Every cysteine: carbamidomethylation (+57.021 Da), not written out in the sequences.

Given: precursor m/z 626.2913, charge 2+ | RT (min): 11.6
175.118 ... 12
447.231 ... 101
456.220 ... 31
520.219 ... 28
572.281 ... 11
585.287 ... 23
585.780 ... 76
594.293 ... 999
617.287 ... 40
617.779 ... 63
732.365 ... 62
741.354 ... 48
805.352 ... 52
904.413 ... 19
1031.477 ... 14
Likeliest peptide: RTM[Oxidation]DAVDASGGR - very likely
Mods: oxidation on M3
Calculated mass: 1250.5673 Da
Mass error: +0.6 ppm
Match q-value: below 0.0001
Species: Pisum sativum
Peak identities: 175.118 [y(1)]; 447.231 [y(5)]; 732.365 [y(8)]; 520.219 [b(4)]; 805.352 [b(7)]; 1031.477 [y(11)-CH4SO]; 456.220 [b(4)-CH4SO]; 741.354 [b(7)-CH4SO]; 594.293 [precursor-CH4SO(2+)]; 617.287 [precursor-H2O(2+)]; 617.779 [precursor-NH3(2+)]

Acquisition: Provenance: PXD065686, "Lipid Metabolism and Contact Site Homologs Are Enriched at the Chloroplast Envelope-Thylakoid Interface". Taxonomy: Lathyrus oleraceus. Conditions of this sample: material: chloroplast membrane fraction; extract: sucrose gradient membrane fraction, in-gel tryptic digest. Peptides were produced with trypsin as the protease. The mass spectrometer used for acquisition was Orbitrap Eclipse.